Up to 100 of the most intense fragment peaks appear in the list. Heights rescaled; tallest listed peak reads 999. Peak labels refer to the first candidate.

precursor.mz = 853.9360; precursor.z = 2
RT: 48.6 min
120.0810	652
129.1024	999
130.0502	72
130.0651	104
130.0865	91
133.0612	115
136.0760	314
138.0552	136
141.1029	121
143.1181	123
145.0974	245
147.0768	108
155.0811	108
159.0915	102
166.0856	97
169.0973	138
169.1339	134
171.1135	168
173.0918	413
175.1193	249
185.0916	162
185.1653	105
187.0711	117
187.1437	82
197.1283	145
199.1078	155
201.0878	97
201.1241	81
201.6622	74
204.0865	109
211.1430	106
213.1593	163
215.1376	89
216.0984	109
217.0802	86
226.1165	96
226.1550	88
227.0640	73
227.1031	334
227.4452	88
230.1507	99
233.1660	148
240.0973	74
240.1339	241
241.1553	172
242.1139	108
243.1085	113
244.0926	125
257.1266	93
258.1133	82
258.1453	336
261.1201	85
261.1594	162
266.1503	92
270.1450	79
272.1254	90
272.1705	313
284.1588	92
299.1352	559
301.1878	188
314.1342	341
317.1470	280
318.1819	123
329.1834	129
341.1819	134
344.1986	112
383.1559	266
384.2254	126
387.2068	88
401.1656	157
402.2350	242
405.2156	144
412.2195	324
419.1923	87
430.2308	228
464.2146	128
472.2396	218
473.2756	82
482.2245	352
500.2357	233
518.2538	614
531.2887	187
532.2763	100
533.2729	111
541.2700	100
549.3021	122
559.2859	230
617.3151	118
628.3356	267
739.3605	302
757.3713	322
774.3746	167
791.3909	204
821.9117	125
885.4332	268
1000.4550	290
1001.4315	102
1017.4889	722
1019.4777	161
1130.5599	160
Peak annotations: 133.0612: y1 | 261.1201: y2 | 518.2538: y4 | 791.3909: y7 | 1017.4889: y9 | 1130.5599: y10 | 173.0918: b2 | 317.1470: b4 | 430.2308: b5 | 243.1085: y2-H2O | 244.0926: y2-NH3 | 774.3746: y7-NH3 | 1000.4550: y9-NH3 | 500.2357: y9-H2O²⁺ | 155.0811: b2-H2O | 242.1139: b3-H2O | 299.1352: b4-H2O | 412.2195: b5-H2O | 559.2859: b6-H2O | 145.0974: a2 | 402.2350: a5 | 216.0984: ASG internal | 240.1339: SGI-H2O internal | 258.1453: SGI internal | 314.1342: PES internal | 318.1819: GIF internal | 329.1834: ASGI internal | 401.1656: PESS internal | 405.2156: SGIF internal | 628.3356: PESSVK internal | 120.0810: imm F
Candidate: TASGIFLPESSVKEQN, 99%
Modifications: none
Molecular formula: C74H119N19O27
Calculated mass: 1705.8523 Da
Error: +3.0 ppm
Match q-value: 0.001
Measured neutral mass: 1705.857 Da

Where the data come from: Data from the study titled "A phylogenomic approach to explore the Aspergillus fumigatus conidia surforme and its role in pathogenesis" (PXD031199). The sample: material: conidial surface peptides (trypsin shaving); medium: potato dextrose agar. Proteins were cut into peptides with trypsin. The instrument was Q Exactive HF.